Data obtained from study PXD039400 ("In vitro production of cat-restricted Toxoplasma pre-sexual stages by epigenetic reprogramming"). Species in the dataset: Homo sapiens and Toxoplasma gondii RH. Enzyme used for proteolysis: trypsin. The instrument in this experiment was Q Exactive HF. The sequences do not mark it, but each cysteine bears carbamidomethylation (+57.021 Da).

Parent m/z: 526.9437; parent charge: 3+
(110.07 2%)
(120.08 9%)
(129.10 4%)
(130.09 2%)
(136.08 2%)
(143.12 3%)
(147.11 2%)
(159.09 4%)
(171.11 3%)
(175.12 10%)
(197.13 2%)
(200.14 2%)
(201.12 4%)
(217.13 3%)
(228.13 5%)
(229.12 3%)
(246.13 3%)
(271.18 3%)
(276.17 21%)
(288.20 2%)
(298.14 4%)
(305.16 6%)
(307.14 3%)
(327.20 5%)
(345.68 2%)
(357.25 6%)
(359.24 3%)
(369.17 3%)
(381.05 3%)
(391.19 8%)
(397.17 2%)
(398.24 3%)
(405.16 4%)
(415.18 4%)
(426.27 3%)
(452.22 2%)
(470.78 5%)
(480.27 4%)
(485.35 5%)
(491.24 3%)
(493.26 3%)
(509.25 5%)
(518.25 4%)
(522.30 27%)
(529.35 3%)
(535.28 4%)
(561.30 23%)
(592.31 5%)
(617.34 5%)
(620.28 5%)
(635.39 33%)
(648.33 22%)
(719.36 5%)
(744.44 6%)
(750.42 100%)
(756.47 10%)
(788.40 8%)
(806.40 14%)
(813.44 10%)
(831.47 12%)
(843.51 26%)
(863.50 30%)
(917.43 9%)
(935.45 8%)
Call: AVVQVFEGTSGIDTR
Chance of being right: 99%
Modified residues: none
Theoretical neutral mass: 1577.8049 Da
Error: +2.7 ppm
Share of listed intensity explained: 27%
Bonds covered: 9 of 14
Residues the ladder does not order: A1-V2, V3-Q4, V5-F6, G8-T9, G11-I12
Fragment matches:
* 175.12 = y1
* 276.17 = y2
* 391.19 = y3
* 561.30 = y5
* 648.33 = y6
* 806.40 = y8
* 935.45 = y9
* 171.11 = b2
* 398.24 = b4
* 788.40 = y8-H2O
* 917.43 = y9-H2O
* 143.12 = a2
* 327.20 = int. VVQ
* 426.27 = int. VVQV
* 120.08 = Imm-F